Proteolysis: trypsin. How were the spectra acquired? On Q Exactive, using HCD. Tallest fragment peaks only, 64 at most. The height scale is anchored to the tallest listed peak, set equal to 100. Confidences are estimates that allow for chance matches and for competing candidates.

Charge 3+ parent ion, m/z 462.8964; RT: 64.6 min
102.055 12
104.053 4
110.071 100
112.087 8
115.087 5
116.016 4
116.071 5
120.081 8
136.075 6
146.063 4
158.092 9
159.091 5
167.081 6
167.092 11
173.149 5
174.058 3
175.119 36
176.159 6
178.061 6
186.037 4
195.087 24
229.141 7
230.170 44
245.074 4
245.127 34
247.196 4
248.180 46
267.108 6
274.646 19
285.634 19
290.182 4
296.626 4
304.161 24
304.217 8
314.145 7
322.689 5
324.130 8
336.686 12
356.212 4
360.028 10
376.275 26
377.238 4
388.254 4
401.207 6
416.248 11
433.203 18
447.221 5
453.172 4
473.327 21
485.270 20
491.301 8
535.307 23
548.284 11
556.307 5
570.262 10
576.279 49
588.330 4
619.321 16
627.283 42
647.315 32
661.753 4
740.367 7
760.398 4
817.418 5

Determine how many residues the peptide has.
9 residues in total.

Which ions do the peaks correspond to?
y1	175.119
y2	304.161
y3	433.203
y4	570.262
y4++	285.634
y5	627.283
y5++	314.145
y6	740.367
b1	416.248
b2	576.279
b3	647.315
b4	760.398
b5	817.418
y1-NH3	158.092
a1	388.254
a2	548.284
a3	619.321
internal GH-CO	167.092
internal GH	195.087
internal HQ[+0.9840]	267.108
internal GHQ[+0.9840]	324.130
internal GHQ[+0.9840]E	453.172
imm. E	102.055
imm. H	110.071
imm. R-NH3	112.087
imm. W	159.091
cleaved tag	230.170

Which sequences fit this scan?
  [+229.1629]-WC[+57.0215]AIGHQ[+0.9840]ER, high

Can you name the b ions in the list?
b1, b2, b3, b4 and b5.

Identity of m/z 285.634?
Peak at m/z 285.634, assigned y4++: the last 4 residues (HQER), charge 2+.